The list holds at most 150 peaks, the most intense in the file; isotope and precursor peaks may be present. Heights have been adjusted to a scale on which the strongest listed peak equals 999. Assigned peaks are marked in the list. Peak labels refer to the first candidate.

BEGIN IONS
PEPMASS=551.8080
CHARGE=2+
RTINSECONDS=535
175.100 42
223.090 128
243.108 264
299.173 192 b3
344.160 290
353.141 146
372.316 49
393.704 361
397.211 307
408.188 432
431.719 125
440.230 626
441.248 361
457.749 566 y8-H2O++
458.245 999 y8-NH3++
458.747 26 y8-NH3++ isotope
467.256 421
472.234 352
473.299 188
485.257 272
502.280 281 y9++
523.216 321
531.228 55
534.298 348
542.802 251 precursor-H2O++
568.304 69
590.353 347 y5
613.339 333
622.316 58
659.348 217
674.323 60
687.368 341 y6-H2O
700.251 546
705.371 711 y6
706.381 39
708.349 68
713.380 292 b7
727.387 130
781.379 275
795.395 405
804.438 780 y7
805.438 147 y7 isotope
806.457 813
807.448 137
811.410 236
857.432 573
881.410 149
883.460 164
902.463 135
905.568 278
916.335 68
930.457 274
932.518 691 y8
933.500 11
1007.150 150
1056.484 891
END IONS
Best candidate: VAQVDSLKDK (very high)
Modified residues: none | Formula: C47H83N13O17 | Precursor mass error: -1.4 ppm | Cleavages seen: 6 of 9 | Protein: Cytokine-like protein 1 (CYTL1, Q9NRR1) | Organism: Homo sapiens | Order not shown by the fragments: S6-L7, K8-K10

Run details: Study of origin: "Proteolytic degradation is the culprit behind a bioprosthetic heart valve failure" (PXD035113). The sample is from Homo sapiens. Proteolysis was carried out with trypsin. The instrument used was maXis.